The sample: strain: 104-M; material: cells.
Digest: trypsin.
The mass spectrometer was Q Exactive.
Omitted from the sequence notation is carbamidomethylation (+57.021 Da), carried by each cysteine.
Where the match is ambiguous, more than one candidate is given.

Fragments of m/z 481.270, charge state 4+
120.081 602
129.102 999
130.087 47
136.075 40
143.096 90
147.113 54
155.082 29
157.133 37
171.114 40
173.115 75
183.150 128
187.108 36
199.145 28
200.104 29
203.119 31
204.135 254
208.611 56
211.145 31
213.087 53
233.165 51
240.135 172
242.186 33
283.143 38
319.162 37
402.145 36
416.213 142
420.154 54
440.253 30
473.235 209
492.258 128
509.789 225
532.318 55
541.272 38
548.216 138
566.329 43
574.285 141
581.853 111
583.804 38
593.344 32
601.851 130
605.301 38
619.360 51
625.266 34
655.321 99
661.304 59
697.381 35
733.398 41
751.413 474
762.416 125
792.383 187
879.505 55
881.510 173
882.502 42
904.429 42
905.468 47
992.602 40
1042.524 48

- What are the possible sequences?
  CSTAQLVVALKPLHDAAK [0.99]

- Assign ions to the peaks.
  129.102 (y1-H2O) | 130.087 (y1-NH3) | 147.113 (y1) | 402.145 (b4-H2O) | 420.154 (b4) | 440.253 (y8²⁺) | 532.318 (y10²⁺) | 541.272 (y5) | 548.216 (b5) | 581.853 (y11²⁺) | 661.304 (b6) | 733.398 (y7-H2O) | 751.413 (y7) | 879.505 (y8) | 881.510 (y17²⁺) | 992.602 (y9)

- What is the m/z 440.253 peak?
  The peak at m/z 440.253 is the ion y8²⁺, which here means the last 8 residues (KPLHDAAK), charge 2+.

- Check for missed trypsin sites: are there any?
  It has none.